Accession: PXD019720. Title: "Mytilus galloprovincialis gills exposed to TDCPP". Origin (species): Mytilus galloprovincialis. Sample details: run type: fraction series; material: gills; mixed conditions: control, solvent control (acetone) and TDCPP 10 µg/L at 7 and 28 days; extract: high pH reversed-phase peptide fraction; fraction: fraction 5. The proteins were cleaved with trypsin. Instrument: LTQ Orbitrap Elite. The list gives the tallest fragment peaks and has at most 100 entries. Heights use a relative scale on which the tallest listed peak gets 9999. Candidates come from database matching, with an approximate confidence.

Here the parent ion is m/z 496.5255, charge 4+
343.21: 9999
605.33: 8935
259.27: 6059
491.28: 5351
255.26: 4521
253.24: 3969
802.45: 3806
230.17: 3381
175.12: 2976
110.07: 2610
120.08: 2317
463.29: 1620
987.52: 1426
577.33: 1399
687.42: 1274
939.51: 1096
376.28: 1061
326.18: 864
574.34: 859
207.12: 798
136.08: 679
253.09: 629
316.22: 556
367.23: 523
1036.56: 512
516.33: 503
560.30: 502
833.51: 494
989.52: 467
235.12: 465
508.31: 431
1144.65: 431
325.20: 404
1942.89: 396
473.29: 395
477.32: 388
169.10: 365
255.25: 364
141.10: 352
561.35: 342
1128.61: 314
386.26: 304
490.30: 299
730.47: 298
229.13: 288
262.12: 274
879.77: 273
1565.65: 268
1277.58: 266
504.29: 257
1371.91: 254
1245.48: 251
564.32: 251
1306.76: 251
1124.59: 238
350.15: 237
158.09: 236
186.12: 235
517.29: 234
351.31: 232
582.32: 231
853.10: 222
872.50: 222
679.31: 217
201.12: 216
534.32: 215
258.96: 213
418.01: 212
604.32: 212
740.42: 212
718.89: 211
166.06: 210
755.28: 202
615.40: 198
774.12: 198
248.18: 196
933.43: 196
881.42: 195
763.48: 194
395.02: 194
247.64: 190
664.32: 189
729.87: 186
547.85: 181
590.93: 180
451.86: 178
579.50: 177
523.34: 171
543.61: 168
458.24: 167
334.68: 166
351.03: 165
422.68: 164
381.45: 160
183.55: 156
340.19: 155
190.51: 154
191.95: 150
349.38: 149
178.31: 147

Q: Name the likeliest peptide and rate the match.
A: [+229.1629]-NFNPHDLTK[+229.1629]DPAR
Posterior probability: 0.99

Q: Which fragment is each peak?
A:
110.07 → Imm-H
120.08 → Imm-F
141.10 → int(PA-CO)
158.09 → y1-NH3+
169.10 → int(PA)
175.12 → y1+
207.12 → int(PH-CO)
229.13 → y2-NH3+
230.17 → intact tag
235.12 → int(PH)
253.09 → int(HD)
262.12 → int(FN)
316.22 → a1+
325.20 → y3-H2O+
326.18 → y3-NH3+
343.21 → y3+
350.15 → int(PHD)
458.24 → y4+
463.29 → a2+
473.29 → int(K[+229.1629]D)
491.28 → b2+
564.32 → y8-NH3++
574.34 → int(TK[+229.1629]D)
577.33 → a3+
605.33 → b3+
687.42 → int(DLTK[+229.1629])
1144.65 → y8+